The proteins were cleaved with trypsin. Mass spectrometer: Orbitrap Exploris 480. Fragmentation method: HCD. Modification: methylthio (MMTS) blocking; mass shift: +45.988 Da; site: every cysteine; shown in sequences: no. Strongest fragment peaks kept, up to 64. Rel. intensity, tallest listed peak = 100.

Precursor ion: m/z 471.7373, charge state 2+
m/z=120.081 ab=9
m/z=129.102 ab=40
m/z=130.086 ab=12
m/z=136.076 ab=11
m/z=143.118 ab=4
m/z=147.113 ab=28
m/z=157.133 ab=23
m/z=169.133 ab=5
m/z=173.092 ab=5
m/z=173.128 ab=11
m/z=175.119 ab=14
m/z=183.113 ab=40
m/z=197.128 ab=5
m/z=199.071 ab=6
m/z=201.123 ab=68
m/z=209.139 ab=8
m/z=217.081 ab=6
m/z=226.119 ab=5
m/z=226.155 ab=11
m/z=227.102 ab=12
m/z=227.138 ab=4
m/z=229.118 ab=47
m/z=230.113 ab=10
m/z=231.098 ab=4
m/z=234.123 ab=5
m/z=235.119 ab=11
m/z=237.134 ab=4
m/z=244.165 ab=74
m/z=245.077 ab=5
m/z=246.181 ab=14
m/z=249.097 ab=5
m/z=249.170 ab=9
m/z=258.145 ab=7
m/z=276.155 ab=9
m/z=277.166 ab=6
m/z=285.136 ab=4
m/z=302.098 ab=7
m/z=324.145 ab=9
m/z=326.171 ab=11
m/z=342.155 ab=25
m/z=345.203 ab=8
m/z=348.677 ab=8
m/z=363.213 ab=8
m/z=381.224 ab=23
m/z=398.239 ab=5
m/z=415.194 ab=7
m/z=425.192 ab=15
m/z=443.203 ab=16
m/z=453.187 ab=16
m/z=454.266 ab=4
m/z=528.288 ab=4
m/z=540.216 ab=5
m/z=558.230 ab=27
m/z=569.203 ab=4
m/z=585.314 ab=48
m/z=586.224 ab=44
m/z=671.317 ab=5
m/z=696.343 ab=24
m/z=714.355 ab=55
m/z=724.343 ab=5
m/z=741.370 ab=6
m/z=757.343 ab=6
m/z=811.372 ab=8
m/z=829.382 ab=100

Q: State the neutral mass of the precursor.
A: 941.460 Da; that is (m/z − 1.00728) times 2.

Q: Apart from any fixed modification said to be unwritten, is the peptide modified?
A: The answer is no.

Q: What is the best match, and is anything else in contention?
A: LDEGFHPK 99%

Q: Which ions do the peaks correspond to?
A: 829.382: y7 | 244.165: y2 | 201.123: a2 | 714.355: y6 | 585.314: y5 | 229.118: b2 | 129.102: y1-H2O | 147.113: y1 | 342.155: int GFH | 696.343: y6-H2O | 381.224: y3 | 130.086: y1-NH3 | 235.119: int HP | 226.155: y2-H2O | 120.081: imm(F) | 363.213: y3-H2O | 811.372: y7-H2O | 348.677: y6-H2O++ | 415.194: y7++ | 302.098: int DEG | 217.081: int DE-CO | 245.077: int DE | 528.288: y4 | 285.136: int FH | 227.138: y2-NH3

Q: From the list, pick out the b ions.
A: b2.

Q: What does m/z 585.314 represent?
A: The signal at m/z 585.314 is annotated y5: the last 5 residues (GFHPK), charge 1+.

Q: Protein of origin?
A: non-specific serine/threonine protein kinase (Mp_3g18020, A0AAF6B223), residues 236 to 243 (not unique: other genes encoding it, 1).

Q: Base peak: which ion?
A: For m/z 829.382, the assignment is y7: the last 7 residues (DEGFHPK), charge 1+.